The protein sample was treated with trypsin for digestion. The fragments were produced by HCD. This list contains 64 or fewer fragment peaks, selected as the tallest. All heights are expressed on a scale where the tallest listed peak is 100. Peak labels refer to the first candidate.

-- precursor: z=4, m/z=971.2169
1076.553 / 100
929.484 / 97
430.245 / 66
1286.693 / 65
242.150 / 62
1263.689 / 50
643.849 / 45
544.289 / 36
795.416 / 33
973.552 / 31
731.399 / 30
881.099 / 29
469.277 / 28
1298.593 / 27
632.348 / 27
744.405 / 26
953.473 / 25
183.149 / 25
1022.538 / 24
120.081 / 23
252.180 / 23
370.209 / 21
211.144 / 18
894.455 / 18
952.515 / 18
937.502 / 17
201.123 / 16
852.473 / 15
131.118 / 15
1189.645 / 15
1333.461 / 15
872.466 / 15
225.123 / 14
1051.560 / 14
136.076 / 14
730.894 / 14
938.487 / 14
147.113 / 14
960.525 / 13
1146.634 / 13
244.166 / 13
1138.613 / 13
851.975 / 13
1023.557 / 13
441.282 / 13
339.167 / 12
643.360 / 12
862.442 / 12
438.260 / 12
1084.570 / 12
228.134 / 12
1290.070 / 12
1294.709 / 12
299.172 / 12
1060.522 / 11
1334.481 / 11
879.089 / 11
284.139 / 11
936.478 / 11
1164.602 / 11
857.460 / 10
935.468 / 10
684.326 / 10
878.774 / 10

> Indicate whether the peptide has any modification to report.
Yes, it is modified: oxidation on M16 and carbamidomethylation on C21.

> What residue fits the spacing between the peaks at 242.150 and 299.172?
Taking the difference yields 57.022, in agreement with glycine (G), residue mass 57.021.

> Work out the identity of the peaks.
147.113 is y1 +K, 430.245 is y3 +PW, 544.289 is y4 +N, 643.360 is y5 +V, 744.405 is y6 +T, 872.466 is y7 +Q, 929.484 is y8 +G, 1076.553 is y9 +F, 1189.645 is y10 +L, 1286.693 is y11 +P, 643.849 is y11^2+, 242.150 is b2 +LQ, 299.172 is b3 +G, 370.209 is b4 +A, 469.277 is b5 +V, 1263.689 is b12, 632.348 is b12^2+, 935.468 is b17^2+, 1060.522 is b19^2+ +SY, 1298.593 is b23^2+, 225.123 is b2-NH3, 1290.070 is b23-NH3^2+, 441.282 is a5, 183.149 is internal-PL-CO, 201.123 is internal-TV, 211.144 is internal-PL, 228.134 is internal-GAV, 284.139 is internal-PW, 120.081 is imm F, 136.076 is imm Y

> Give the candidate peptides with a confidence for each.
1. LQGAVPFVHTNVPQSM[Oxidation]FSYDC[Carbamidomethyl]SNPLFGQTVNPWK (99%)